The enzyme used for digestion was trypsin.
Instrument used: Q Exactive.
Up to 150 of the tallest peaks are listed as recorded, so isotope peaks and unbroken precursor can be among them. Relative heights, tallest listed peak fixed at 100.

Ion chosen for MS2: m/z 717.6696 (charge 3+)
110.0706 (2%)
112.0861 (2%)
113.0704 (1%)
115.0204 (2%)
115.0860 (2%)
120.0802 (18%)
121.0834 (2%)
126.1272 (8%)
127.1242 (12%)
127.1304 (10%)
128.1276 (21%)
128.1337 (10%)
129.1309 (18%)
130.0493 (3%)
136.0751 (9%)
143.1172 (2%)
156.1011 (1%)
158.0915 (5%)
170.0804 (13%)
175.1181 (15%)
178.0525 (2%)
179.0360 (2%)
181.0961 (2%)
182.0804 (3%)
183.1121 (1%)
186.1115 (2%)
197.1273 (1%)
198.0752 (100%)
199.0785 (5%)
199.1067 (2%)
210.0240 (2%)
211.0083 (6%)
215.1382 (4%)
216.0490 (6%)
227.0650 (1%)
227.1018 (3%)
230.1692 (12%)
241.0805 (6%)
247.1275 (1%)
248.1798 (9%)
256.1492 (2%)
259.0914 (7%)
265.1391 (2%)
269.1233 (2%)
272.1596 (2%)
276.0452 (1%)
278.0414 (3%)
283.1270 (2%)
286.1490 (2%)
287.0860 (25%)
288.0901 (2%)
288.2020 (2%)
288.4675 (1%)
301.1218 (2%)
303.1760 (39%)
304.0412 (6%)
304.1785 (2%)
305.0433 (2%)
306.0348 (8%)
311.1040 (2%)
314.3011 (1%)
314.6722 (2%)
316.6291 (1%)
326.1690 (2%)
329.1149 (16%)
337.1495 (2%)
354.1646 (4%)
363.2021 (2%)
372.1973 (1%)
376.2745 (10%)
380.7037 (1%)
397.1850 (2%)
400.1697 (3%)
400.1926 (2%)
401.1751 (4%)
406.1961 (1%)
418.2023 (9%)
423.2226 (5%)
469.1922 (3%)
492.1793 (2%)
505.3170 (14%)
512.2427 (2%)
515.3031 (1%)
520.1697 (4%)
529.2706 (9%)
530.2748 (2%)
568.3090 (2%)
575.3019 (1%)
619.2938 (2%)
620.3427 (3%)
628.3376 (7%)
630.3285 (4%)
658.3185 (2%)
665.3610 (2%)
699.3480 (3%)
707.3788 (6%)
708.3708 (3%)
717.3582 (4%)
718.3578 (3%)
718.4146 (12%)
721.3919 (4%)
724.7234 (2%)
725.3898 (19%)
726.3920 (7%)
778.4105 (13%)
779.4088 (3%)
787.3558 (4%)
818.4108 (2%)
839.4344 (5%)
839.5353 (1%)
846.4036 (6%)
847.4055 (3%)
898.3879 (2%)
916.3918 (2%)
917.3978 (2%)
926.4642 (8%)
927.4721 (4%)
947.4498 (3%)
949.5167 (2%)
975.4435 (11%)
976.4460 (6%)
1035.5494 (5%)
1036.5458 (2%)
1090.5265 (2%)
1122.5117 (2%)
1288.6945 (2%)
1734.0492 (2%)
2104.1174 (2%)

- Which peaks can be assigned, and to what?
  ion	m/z
y2	303.1760
tag reporter	128.1276
tag reporter	129.1309
Imm-F	120.0802
y1	175.1181
intact tag	230.1692
tag reporter	127.1242
b7	975.4435
tag reporter	127.1304
tag reporter	128.1337
y4	529.2706
tag reporter	126.1272
b6	846.4036
b7 13C	976.4460
y1-NH3	158.0915
b4	630.3285
y6	787.3558
b5-H2O	699.3480
a7	947.4498
b6 13C	847.4055
y4 13C	530.2748
y5	658.3185
y4-NH3	512.2427
b8	1122.5117
a6	818.4108
y2-NH3	286.1490
Imm-R-NH3	112.0861
y4++	265.1391
y7-H2O	898.3879
y7 13C	917.3978
y2 13C	304.1785
Imm-F 13C	121.0834
y7	916.3918
a3	515.3031

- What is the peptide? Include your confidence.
  [+229.1629]-PSESSEEFLEEEPEQR
Certainty: secure, 99%
Other candidates: none

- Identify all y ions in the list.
  y1, y2, y4, y5, y6 and y7.